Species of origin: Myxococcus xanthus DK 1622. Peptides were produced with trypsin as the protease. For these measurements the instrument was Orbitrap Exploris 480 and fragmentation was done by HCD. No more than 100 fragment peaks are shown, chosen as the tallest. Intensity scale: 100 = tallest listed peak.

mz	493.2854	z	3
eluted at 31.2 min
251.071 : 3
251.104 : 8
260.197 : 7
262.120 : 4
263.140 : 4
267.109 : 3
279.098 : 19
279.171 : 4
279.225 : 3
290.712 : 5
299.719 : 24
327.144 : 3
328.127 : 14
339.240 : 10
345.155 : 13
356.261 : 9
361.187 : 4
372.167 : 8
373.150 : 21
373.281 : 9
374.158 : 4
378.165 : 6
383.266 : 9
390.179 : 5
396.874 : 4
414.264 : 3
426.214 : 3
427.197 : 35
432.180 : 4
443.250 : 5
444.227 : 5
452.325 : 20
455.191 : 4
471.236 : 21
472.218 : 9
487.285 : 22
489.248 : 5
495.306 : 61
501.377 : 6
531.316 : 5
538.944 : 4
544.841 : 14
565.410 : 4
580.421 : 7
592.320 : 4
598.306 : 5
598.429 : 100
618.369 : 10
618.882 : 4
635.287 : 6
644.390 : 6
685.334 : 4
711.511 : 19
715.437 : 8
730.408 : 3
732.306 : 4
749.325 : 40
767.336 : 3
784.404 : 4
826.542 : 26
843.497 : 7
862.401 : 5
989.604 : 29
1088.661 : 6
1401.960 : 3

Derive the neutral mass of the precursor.
Applying (m/z − 1.00728) × 3 yields 1476.834 Da.

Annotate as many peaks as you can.
y2 +LK = 260.197, y3 +L = 373.281, y4 +K = 501.377, y5 +P = 598.429, y5^2+ = 299.719, y6 +I = 711.511, y6^2+ = 356.261, y7 +D = 826.542, y8 +Y = 989.604, y8^2+ = 495.306, y9 +V = 1088.661, y9^2+ = 544.841, y10^2+ +F = 618.369, b3 +QNF = 390.179, b4 +V = 489.248, b6 +YD = 767.336, b3-H2O = 372.167, b3-NH3 = 373.150, b4-H2O = 471.236, b4-NH3 = 472.218, b5-NH3 = 635.287, b6-H2O = 749.325, b7-H2O = 862.401, prec-H2O^3+ = 487.285, YD-CO internal = 251.104, NF internal = 262.120, VY internal = 263.140, YD internal = 279.098, IPK internal = 339.240, NFV internal = 361.187, VYD internal = 378.165, IPKL internal = 452.325

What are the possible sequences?
QNFVYDIPKLLK, 99%

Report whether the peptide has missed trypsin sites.
Number missed: 1, directly after K9.

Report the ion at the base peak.
The m/z 598.429 peak is y5, meaning the last 5 residues (PKLLK), charge 1+.

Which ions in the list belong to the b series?
b3, b4 and b6.

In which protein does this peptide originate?
NADH-quinone oxidoreductase subunit I (nuoI, Q1D8T0), residues 166 to 177.